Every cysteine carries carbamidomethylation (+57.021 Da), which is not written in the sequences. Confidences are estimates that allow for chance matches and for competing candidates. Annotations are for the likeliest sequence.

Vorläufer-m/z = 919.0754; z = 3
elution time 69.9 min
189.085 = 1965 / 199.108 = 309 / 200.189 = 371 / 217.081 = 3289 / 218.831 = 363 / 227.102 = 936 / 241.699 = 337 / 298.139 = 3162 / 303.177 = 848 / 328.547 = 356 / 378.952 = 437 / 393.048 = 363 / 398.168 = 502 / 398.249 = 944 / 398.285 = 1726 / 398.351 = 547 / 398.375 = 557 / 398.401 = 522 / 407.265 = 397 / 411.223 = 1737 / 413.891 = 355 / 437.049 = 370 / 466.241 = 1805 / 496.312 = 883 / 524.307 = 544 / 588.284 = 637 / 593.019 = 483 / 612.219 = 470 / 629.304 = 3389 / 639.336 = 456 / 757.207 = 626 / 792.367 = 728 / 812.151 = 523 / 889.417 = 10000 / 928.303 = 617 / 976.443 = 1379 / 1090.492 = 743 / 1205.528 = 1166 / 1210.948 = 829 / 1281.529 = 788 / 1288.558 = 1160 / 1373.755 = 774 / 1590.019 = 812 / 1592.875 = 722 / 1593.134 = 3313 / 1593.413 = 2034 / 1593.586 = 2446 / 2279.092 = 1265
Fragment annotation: 303.18 = y2, 466.24 = y3, 629.30 = y4, 792.37 = y5, 889.42 = y6, 976.44 = y7, 1090.49 = y8, 1205.53 = y9, 217.08 = b2, 1288.56 = y10-CH4SO, 189.09 = a2, 199.11 = internal-PE-CO, 227.10 = internal-PE, 298.14 = internal-PEA, 411.22 = internal-IPEA, 524.31 = internal-PEALL, 639.34 = internal-PEALLD
Peptide matches: {"SEIPEALLDSNSFM(ox)DNSPYYYQR": "90%"}
Modified residues: oxidation on M14
Formula: C121H175N29O43S
Mass error: -2.7 ppm
Matched intensity: 57%
Backbone bonds with an ion: 9 of 22
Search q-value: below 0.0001
Protein match: Glycosyl transferase (C4Q4G9)
Order taken from the database: S1-E2, I3-M14, Q22-R23

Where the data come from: The specimen is from Schistosoma mansoni. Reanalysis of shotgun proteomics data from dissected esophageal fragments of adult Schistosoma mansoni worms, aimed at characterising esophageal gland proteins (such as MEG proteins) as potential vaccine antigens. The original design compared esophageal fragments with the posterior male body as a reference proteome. Recorded for this sample: material: esophageal fragment of adult worm; time: adult, 45 days after mouse infection. The peptides come from proteins digested with trypsin. Instrument: Q Exactive HF.